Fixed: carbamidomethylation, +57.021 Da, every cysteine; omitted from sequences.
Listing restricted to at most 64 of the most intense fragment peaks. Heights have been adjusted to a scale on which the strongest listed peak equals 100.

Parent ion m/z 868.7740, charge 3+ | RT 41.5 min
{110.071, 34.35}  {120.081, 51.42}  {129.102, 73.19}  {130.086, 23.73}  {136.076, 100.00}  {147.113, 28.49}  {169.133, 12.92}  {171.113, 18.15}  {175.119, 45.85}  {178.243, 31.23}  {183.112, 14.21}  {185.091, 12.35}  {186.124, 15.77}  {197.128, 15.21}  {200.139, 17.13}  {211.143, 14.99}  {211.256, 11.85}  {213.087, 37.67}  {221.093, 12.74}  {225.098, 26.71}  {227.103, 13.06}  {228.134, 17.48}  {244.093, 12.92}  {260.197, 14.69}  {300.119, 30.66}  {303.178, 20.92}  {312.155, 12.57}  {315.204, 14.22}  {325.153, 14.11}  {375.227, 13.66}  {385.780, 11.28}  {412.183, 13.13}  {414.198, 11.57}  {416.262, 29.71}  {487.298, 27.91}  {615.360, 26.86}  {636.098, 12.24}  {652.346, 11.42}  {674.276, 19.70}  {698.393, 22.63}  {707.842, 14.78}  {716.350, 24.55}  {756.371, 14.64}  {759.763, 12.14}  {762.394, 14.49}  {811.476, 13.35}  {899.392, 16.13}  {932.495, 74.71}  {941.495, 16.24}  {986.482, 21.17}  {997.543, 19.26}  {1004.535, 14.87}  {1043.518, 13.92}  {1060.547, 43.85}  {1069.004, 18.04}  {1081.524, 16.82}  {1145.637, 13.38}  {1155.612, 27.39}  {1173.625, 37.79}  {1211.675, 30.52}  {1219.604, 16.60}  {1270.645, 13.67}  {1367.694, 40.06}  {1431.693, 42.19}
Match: LKQEGYNVAGLPDSAEGLM(ox)QAIQR (0.90)
Mods: oxidation on M19
Theoretical neutral mass: 2603.3014 Da
Error: -0.5 ppm
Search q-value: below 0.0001
Neutral mass: 2603.300 Da
Stretches of unproven order: L1-V8, A9-G10, P12-D13, S14-L18
Ions assigned: immonium Y 136.076 | internal VA 171.113 | y1 175.119 | internal PD-28 185.091 | internal LP 211.143 | internal PD 213.087 | internal GY 221.093 | internal VAG 228.134 | internal PDS 300.119 | y2 303.178 | y3 416.262 | y4 487.298 | y5 615.360 | y6-64 698.393 | y13-17(2+) 707.842 | y13(2+) 716.350 | y6 762.394 | y7-64 811.476 | b8 932.495 | b9-17 986.482 | y9-64 997.543 | b10-17 1043.518 | b10 1060.547 | a11 1145.637 | b11-18 1155.612 | b11 1173.625 | y11 1219.604 | y12-64 1270.645 | b13-18 1367.694 | y13 1431.693

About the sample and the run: The specimen is from Prevotella intermedia ATCC 25611 = DSM 20706. Sample conditions: strain: ATCC 25611; medium: brain-heart infusion and tryptic soy broth with hemin, vitamin K and cysteine; time: 24 h growth. Enzyme used for proteolysis: trypsin. The spectra were recorded on Orbitrap Fusion Lumos.